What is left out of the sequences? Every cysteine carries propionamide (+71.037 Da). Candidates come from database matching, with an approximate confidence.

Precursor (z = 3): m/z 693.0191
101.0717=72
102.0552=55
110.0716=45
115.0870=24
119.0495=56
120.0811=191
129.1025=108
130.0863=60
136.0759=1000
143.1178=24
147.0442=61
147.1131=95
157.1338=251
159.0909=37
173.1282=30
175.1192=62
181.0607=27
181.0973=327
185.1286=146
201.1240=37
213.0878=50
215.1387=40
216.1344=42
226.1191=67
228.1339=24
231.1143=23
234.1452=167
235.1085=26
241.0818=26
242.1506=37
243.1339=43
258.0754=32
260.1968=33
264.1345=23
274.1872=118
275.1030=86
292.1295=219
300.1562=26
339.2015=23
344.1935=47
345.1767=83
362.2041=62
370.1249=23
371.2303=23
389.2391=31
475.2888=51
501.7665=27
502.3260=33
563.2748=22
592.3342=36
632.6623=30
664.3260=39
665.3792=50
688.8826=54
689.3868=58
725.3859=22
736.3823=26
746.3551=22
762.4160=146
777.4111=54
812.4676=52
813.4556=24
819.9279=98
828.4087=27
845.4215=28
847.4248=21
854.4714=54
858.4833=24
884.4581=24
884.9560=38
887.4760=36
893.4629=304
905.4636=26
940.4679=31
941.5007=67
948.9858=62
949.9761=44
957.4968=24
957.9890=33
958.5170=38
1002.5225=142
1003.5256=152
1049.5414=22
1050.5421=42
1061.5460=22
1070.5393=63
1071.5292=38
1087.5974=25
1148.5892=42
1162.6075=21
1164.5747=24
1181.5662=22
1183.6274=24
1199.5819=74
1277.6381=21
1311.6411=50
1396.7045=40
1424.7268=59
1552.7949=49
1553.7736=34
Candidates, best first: {"YQFDFGLRPEVSYLQSK": "almost certain, 99%"}
Modifications: none; Elemental formula: C97H141N23O28; Calculated mass: 2076.0316 Da; Mass error: +1.8 ppm; Intensity explained: 48%; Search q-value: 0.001; Residues whose order the peaks leave open: G6-R8, P9-V11, S12-Y13
Labelled peaks:
136.0759 Y immonium
893.4629 y15(2+)
292.1295 b2
120.0811 F immonium
234.1452 y2
762.4160 y13(2+)
129.1025 y1-H2O
819.9279 y14(2+)
147.1131 y1
275.1030 b2-NH3
345.1767 y3-NH3
101.0717 Q immonium
362.2041 y3
948.9858 y16-NH3(2+)
130.0863 y1-NH3
689.3868 y12(2+) M+1
102.0552 E immonium
688.8826 y12(2+)
475.2888 y4
344.1935 y3-H2O
216.1344 y2-H2O
1050.5421 y9
884.9560 y15-NH3(2+)
242.1506 internal-LQ
884.4581 y15-H2O(2+)
957.4968 y16(2+)
264.1345 a2
725.3859 y6

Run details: The protein sample was treated with trypsin for digestion. These spectra were measured on Q Exactive.